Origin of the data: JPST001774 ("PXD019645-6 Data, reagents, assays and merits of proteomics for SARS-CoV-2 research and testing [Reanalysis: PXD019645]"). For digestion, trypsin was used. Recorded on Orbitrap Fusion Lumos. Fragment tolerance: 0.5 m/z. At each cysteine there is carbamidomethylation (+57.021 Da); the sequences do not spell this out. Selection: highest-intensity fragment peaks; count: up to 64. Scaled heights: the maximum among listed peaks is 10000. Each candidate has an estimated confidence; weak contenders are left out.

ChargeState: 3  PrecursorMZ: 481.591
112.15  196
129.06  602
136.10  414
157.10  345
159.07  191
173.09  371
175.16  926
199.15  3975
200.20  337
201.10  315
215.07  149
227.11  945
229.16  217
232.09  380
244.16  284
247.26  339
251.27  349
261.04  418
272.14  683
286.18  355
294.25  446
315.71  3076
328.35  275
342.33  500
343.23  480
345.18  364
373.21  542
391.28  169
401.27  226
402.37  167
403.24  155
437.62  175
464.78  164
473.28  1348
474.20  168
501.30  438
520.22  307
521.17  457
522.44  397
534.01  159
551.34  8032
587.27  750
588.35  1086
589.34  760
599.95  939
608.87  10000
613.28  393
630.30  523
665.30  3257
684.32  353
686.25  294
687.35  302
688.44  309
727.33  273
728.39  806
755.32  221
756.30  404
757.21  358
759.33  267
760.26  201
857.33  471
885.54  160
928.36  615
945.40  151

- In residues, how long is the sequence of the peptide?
  Residues: 13.

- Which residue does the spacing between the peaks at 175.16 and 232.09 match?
  Peak-to-peak difference 56.93; matches glycine (G), residue mass 57.02.

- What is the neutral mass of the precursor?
  (m/z − 1.00728) × 3 = 1441.751 Da.

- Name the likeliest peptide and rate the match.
  LLDGVAEDERLGR 0.99

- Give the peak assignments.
  175.16 (y1) | 232.09 (y2) | 345.18 (y3) | 173.09 (y3++) | 501.30 (y4) | 630.30 (y5) | 315.71 (y5++) | 373.21 (y6++) | 945.40 (y8) | 473.28 (y8++) | 551.34 (y10++) | 608.87 (y11++) | 665.30 (y12++) | 227.11 (b2) | 157.10 (y1-H2O) | 613.28 (y5-NH3) | 727.33 (y6-H2O) | 728.39 (y6-NH3) | 599.95 (y11-H2O++) | 199.15 (a2)